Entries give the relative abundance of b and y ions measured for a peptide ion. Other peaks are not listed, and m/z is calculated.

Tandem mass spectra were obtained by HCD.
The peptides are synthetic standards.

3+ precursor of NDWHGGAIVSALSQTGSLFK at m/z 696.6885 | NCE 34
147.1128  381 y1
230.0771  44 b2
294.1812  281 y2
407.2653  118 y3
416.1565  33 b3
426.1934  59 b8++
475.7276  56 b9++
494.2973  96 y4
519.2436  91 b10++
551.3188  268 y5
553.2154  154 b4
610.2368  51 b5
652.3665  457 y6
667.2583  73 b6
738.2954  805 b7
780.4250  169 y7
851.3795  833 b8
867.4570  1000 y8
950.4479  302 b9
980.5411  298 y9
1037.4799  99 b10
1051.5782  74 y10
1108.5171  211 b11
1138.6102  233 y11

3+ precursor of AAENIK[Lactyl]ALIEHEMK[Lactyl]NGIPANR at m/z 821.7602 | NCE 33
143.0815  261 b2
175.1190  119 y1
229.1295  16 y4++
272.1241  96 b3
289.1619  23 y2
360.1990  30 y3
386.1670  155 b4
457.2518  1000 y4
471.2618  95 y8++
499.2511  111 b5
570.3358  51 y5
627.3573  192 y6
669.8328  114 y11++
699.3672  31 b6
734.3541  46 y12++
741.4002  263 y7
770.4043  30 b7
790.8961  82 y13++
847.4382  88 y14++
882.9567  178 y15++
941.5163  159 y8
983.0148  283 y16++
1039.5568  57 y17++
1072.5568  201 y9
1088.0593  23 b19++
1096.5782  55 y18++
1161.0995  30 y19++
1201.5994  205 y10
1338.6583  183 y11
1391.7166  10 b12
1467.7009  150 y12
1522.7570  17 b13
1580.7849  74 y13
1693.8690  28 y14
1764.9061  15 y15

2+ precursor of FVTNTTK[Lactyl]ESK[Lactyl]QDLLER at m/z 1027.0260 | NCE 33
175.1190  887 y1
247.1441  401 b2
304.1616  260 y2
417.2456  363 y3
530.3297  367 y4
773.4152  295 y6
973.5313  216 y7
1060.5634  1000 y8
1189.6060  989 y9
1389.7220  583 y10
1490.7697  738 y11
1591.8174  160 y12
1636.8064  144 b13
1705.8602  140 y13

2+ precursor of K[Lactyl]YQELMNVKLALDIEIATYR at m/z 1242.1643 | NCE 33
175.1190  566 y1
338.1823  197 y2
439.2299  301 y3
510.2671  342 y4
623.3511  512 y5
752.3937  557 y6
865.4778  1000 y7
866.4711  240 b14++
980.5048  568 y8
1093.5887  369 y9
1164.6259  590 y10

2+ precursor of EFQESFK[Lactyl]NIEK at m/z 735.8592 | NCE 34
147.1128  595 y1
276.1554  375 y2
277.1183  124 b2
389.2395  193 y3
405.1768  133 b3
469.2531  74 y7++
503.2824  656 y4
703.3985  613 y5
768.3199  62 b6
850.4669  579 y6
937.4989  1000 y7
1066.5415  814 y8
1194.6001  168 y9

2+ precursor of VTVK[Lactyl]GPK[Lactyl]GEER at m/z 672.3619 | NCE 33
175.1190  89 y1
201.1234  118 b2
300.1918  80 b3
304.1616  54 y2
394.2009  64 y6++
422.7116  25 y7++
433.2041  9 y3
490.2256  92 y4
500.3079  18 b4
522.7697  203 y8++
557.3293  7 b5
572.3038  36 y9++
622.8277  7 y10++
690.3417  22 y5
787.3945  248 y6
844.4159  1000 y7
1044.5320  438 y8
1143.6005  175 y9
1244.6481  33 y10